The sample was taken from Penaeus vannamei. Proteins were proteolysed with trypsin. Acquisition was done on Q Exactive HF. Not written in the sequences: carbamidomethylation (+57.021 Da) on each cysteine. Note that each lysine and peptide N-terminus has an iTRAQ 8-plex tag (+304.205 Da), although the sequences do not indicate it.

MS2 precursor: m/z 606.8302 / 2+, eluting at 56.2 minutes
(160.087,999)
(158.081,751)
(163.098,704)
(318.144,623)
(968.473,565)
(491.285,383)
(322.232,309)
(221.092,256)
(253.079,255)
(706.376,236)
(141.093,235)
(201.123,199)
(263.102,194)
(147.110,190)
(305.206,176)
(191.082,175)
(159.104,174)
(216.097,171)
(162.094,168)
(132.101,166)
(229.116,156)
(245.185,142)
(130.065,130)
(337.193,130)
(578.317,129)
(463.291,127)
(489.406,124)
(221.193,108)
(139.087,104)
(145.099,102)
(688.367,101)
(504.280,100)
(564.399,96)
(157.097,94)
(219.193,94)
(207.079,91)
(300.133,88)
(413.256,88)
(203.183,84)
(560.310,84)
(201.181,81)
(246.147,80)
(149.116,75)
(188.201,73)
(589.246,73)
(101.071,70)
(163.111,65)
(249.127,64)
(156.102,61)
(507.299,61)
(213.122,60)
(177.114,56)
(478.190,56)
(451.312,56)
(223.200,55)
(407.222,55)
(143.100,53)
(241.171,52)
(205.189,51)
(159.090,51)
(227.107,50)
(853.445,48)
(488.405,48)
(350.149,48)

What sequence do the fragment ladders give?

The precursor at m/z 606.8302 with charge 2+ has a neutral mass of 1211.646 Da.

b series read N-terminus first; origin at a proton (1.007):
b1 491.285: +490.278 = W with the terminal +304.21
b2 578.317: +87.032 = S
b3 706.376: +128.059 = Q
b4 853.445: +147.069 = F
b5 968.473: +115.028 = D
From the end of the b ladder to the whole peptide (MH+, less water): 226.17 = tentatively L/I + L/I

Putting the steps together: WSQFD[gap 226.17]. This is not a full sequence.

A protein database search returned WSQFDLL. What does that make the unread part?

LL weighs 226.168, for the gap of 226.17.
The peptide's calculated mass is 1211.649 Da.

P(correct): 99%
Peak assignments: 968.473 [b5], 491.285 [b1], 706.376 [b3], 132.101 [y1], 245.185 [y2], 578.317 [b2], 463.291 [a1], 688.367 [b3-18], 560.310 [b2-18], 101.071 [immonium Q], 159.090 [immonium W], 853.445 [b4]